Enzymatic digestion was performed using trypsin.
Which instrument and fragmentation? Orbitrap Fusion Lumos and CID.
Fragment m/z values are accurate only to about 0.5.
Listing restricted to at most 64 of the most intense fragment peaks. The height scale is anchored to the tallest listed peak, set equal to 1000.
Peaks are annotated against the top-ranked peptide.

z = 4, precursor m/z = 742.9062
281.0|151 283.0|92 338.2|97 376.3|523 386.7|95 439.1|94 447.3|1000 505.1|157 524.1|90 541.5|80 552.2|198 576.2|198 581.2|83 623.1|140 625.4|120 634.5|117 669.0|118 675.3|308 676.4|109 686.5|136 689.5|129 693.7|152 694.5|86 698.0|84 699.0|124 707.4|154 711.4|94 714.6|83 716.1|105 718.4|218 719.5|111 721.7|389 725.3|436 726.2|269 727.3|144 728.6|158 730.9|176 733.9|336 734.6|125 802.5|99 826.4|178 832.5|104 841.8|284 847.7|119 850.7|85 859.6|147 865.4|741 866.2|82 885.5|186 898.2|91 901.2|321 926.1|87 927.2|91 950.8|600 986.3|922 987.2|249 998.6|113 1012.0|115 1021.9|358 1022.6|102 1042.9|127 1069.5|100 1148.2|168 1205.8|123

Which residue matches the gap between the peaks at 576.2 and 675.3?
Here the gap is 99.1, a match for valine (V) with its residue mass of 99.1.

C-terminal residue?
Lysine, i.e. K.

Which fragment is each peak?
376.3 -> y1, 447.3 -> y2, 541.5 -> b8++, 576.2 -> b3, 675.3 -> b4, 676.4 -> b4 M+1, 711.4 -> y4, 718.4 -> b12-H2O++, 826.4 -> y5, 865.4 -> b14++, 885.5 -> b6, 901.2 -> b15++ or y15++, 950.8 -> b16++, 986.3 -> b17++, 998.6 -> y7, 1021.9 -> b18++, 1042.9 -> y18++, 1069.5 -> y8

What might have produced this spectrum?
[TMT6plex]-AQFVPLPVSVSVEFAVAATDC[Trioxidation]IAK[TMT6plex] [probable]

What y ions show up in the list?
y1, y2, y4, y5, y7, y8 and y18.

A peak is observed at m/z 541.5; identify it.
Peak at m/z 541.5, assigned b8++: the first 8 residues (AQFVPLPV), charge 2+.

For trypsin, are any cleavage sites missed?
No.

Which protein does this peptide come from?
Alpha-2-HS-glycoprotein (AHSG, P12763, Bos taurus), residues 188 to 211.